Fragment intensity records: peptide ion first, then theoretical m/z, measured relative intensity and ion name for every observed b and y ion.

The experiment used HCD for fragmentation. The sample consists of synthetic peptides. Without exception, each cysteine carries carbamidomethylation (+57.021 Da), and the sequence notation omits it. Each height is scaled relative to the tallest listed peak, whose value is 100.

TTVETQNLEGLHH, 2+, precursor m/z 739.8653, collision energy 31
156.077 100 y1
203.103 26 b2
293.136 14 y2
302.171 6 b3
431.214 10 b4
463.241 30 y4
592.284 27 y5
638.818 12 y11++
705.368 15 y6
819.411 20 y7
947.469 15 y8
1048.517 37 y9
1177.560 30 y10
1276.628 16 y11

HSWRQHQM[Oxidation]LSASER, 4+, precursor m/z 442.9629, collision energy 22
175.119 8 y1
196.100 3 y3++
225.098 3 b2
231.619 4 y4++
275.135 6 y5++
304.162 5 y2
320.823 22 b7+++
331.677 2 y6++
369.835 96 b8+++
391.194 46 y3
401.524 1 y10+++
405.195 4 y7++
407.530 59 b9+++
416.702 38 b6++
436.540 100 b10+++
460.219 19 b11+++
462.231 94 y4
469.224 10 y8++
480.731 19 b7++
489.230 4 b12+++
515.584 2 y12+++
537.753 1 y9++
544.595 12 y13+++
549.263 91 y5
554.249 56 b8++
610.791 16 b9++
654.307 8 b10++
662.347 16 y6
689.825 3 b11++
809.382 1 y7

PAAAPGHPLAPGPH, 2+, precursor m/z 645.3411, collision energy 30
156.077 4 y1
169.097 26 b2
240.134 74 b3
253.130 18 y2
310.151 8 y3
311.171 68 b4
407.204 67 y4
478.241 12 y5
490.259 36 y10++
490.769 14 b11++
525.778 11 y11++
561.296 16 y12++
596.815 13 y13++
602.305 30 b7
688.378 56 y7
812.441 5 b9
825.437 7 y8
882.458 9 y9
883.478 30 b10
979.511 100 y10
980.531 41 b11
1037.553 7 b12
1050.548 9 y11
1121.585 11 y12

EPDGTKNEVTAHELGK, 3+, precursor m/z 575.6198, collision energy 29
147.113 14 y1
204.134 14 y2
292.164 18 y5++
317.218 14 y3
327.682 11 y6++
378.206 27 y7++
427.740 10 y8++
436.193 3 b8++
446.261 15 y4
549.283 7 y10++
583.320 37 y5
613.330 13 y11++
654.357 37 y6
663.854 4 y12++
692.365 20 y13++
704.821 3 b13++
742.337 4 b7
749.878 17 y14++
755.405 100 y7
761.363 4 b14++
789.873 15 b15++
871.379 3 b8
983.516 1 y9
1097.559 1 y10

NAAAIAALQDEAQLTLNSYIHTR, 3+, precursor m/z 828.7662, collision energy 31
175.119 33 y1
186.087 69 b2
257.124 91 b3
276.167 25 y2
328.162 100 b4
413.226 45 y3
441.246 9 b5
526.310 9 y4
689.373 11 y5
776.405 13 y6
830.918 10 y14++
890.448 43 y7
894.947 32 y15++
951.489 39 y16++
987.008 41 y17++
1003.532 43 y8
1022.527 49 y18++
1079.069 29 y19++
1104.580 94 y9
1114.587 24 y20++
1150.106 11 y21++
1217.664 49 y10
1345.722 33 y11
1416.759 30 y12
1660.829 26 y14
1788.887 11 y15

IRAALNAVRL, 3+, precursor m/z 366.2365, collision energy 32
132.102 10 y1
270.192 15 b2
288.203 25 y2
341.230 24 b3
387.271 31 y3
412.267 100 b4
458.309 42 y4
525.351 30 b5
572.352 37 y5
639.394 15 b6

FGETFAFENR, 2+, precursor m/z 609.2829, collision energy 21
175.119 6 y1
205.097 45 b2
289.162 21 y2
334.140 61 b3
392.193 3 y6++
418.204 36 y3
435.187 43 b4
442.717 5 y7++
507.238 15 y8++
535.749 5 y9++
565.273 72 y4
582.256 25 b5
636.310 100 y5
653.293 16 b6
783.378 55 y6
800.361 5 b7
884.426 44 y7
929.404 2 b8
1013.469 10 y8
1070.490 14 y9

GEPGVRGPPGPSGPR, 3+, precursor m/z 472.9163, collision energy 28
175.119 2 y1
187.071 10 b2
257.143 8 y5++
329.193 2 y3
382.706 1 y8++
416.225 3 y4
489.267 2 y10++
513.278 5 y5
538.802 4 y11++
567.312 23 y12++
570.299 6 y6
615.839 100 y13++
667.352 5 y7
821.426 1 y9

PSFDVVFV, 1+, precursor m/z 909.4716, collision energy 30
185.092 10 b2
265.155 3 y2
332.160 9 b3
447.187 100 b4
546.256 68 b5
645.324 24 b6
792.393 4 b7

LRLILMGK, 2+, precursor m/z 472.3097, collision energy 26
147.113 35 y1
204.134 82 y2
270.192 7 b2
305.226 2 b5++
335.175 33 y3
383.277 3 b3
415.768 3 y7++
448.259 13 y4
496.361 26 b4
561.343 4 y5
609.445 68 b5
674.427 12 y6
740.485 100 b6
797.507 68 b7

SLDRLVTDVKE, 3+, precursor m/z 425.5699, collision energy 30
148.060 18 y1
201.123 32 b2
236.629 8 b4++
276.155 100 y2
293.171 9 b5++
296.153 5 y5++
316.150 16 b3
375.224 78 y3
472.251 55 b4
480.280 8 y8++
490.251 22 y4
537.793 82 y9++
585.336 95 b5
591.298 59 y5
594.335 9 y10++
684.404 23 b6
900.479 8 b8

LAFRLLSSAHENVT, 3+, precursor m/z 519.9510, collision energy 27
110.071 2 Imm-H
120.066 31 y1
185.128 6 b2
219.134 2 y2
357.737 1 b6++
488.298 2 b4
548.817 6 b10++
601.382 4 b5
613.338 17 b11++
613.828 20 y11++
670.359 100 b12++
687.362 13 y12++
714.466 2 b6
719.894 39 b13++
722.881 11 y13++
844.380 3 y8
959.567 3 b9

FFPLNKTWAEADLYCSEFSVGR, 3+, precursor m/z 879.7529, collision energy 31
175.119 26 y1
232.140 23 y2
295.144 29 b2
331.209 8 y3
418.241 27 y4
471.211 6 y8++
505.281 6 b4
565.309 32 y5
694.352 28 y6
710.848 10 b12++
781.384 76 y7
848.466 6 b7
941.415 100 y8
1009.967 5 y17++
1034.546 6 b8
1104.478 78 y9
1172.057 32 y20++
1217.562 18 y10
1305.663 5 b11
1332.589 18 y11
1420.690 12 b12
1532.669 9 y13
1533.774 6 b13
1603.706 10 y14
1789.785 6 y15
1890.833 6 y16

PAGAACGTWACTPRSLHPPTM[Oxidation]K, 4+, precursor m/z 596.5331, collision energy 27
147.113 23 y1
169.097 38 b2
226.119 15 b3
294.148 8 y2
295.154 69 y5++
297.156 23 b4
368.193 23 b5
492.249 23 y4
528.224 15 b6
566.613 31 y14+++
585.245 23 b7
589.301 69 y5
590.319 46 y10++
598.944 15 b17+++
619.303 8 y16+++
672.646 15 y17+++
686.293 15 b8
696.326 15 y18+++
697.328 8 b20+++
720.005 8 y19+++
720.858 54 y12++
756.377 100 y13++
829.382 23 b16++
849.416 77 y14++
897.912 31 b17++
899.940 15 y15++
928.451 54 y16++
1008.466 15 y17++